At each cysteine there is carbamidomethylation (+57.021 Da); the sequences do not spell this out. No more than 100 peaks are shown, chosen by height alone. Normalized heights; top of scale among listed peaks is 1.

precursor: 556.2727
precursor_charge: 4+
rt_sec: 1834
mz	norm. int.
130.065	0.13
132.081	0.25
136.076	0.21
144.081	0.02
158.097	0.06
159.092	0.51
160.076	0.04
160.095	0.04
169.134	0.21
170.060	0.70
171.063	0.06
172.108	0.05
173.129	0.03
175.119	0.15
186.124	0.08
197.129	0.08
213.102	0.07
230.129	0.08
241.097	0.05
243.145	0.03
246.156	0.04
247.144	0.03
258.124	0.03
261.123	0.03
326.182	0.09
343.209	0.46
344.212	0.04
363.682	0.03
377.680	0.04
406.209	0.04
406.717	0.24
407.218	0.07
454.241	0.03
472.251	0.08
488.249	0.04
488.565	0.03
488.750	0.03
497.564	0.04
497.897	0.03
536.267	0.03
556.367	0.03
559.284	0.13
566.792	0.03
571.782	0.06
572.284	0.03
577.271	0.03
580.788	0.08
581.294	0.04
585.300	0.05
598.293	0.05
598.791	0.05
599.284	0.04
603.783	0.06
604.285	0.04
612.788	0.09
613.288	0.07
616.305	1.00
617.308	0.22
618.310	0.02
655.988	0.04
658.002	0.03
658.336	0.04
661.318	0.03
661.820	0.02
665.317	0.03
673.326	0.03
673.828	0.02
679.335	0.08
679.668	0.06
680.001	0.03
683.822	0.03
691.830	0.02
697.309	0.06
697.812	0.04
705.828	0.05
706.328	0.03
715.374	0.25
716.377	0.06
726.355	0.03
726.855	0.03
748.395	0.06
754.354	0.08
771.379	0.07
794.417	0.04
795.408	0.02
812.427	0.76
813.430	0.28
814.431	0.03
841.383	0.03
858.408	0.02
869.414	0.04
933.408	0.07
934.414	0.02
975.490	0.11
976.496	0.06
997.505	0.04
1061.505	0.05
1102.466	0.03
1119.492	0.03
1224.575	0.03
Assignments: 175.119 -> y1 +R; 246.156 -> y2 +A; 343.209 -> y3 +P; 172.108 -> y3++; 472.251 -> y4 +E; 559.284 -> y5 +S; 616.305 -> y6 +G; 715.374 -> y7 +V; 812.427 -> y8 +P; 406.717 -> y8++; 975.490 -> y9 +Y; 488.249 -> y9++; 726.355 -> y14++; 679.335 -> y19+++; 258.124 -> b2 +WA; 771.379 -> b6; 858.408 -> b7 +S; 1119.492 -> b10 +M[+15.9949]GG; 705.828 -> b12++ +KY; 754.354 -> b13++ +P; 536.267 -> b14+++ +V; 326.182 -> y3-NH3; 454.241 -> y4-H2O; 598.293 -> y6-H2O; 599.284 -> y6-NH3; 794.417 -> y8-H2O; 795.408 -> y8-NH3; 377.680 -> b6-NH3++; 841.383 -> b7-NH3; 1102.466 -> b10-NH3; 697.309 -> b12-NH3++; 230.129 -> a2; 169.134 -> int(PV-CO); 186.124 -> int(GK); 197.129 -> int(PV); 243.145 -> int(GGK); 261.123 -> int(YP); 406.209 -> int(GGKY); 136.076 -> imm Y; 159.092 -> imm W; 160.095 -> imm W M+1; 344.212 -> y3 M+1; 407.218 -> y8++ M+1; 488.750 -> y9++ M+1; 617.308 -> y6 M+1; 618.310 -> y6 M+2; 679.668 -> y19+++ M+1; 680.001 -> y19+++ M+2; 697.812 -> b12-NH3++ M+1; 706.328 -> b12++ M+1; 716.377 -> y7 M+1; 726.855 -> y14++ M+1; 813.430 -> y8 M+1; 814.431 -> y8 M+2; 976.496 -> y9 M+1
Match: WADRLESM[+15.9949]GGKYPVGSEPAR
Assignment confidence: high, 99%
PTMs: oxidation on M8 | Chemical formula: C96H148N28O31S | Precursor mass error: +1.4 ppm | Share of listed intensity explained: 69% | Cleavages seen: 14 of 19 | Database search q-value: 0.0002 | Protein match: Activity-regulated cytoskeleton-associated protein (Arc, Q9WV31) | Location: 126-145 | Protein's organism: Mus musculus | Stretches of unproven order: D3-E6, M8-G10

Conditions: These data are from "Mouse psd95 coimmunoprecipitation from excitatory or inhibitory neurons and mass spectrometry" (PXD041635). The sample derives from Mus musculus. Sample details: genotype: PSD95-GFP knock-in, Cre in CaMKII excitatory neurons; neuron type: excitatory; extract: GFP nanobody pull-down of PSD95 complexes. Digestion: trypsin. For these measurements the instrument was LTQ and fragmentation was done by HCD.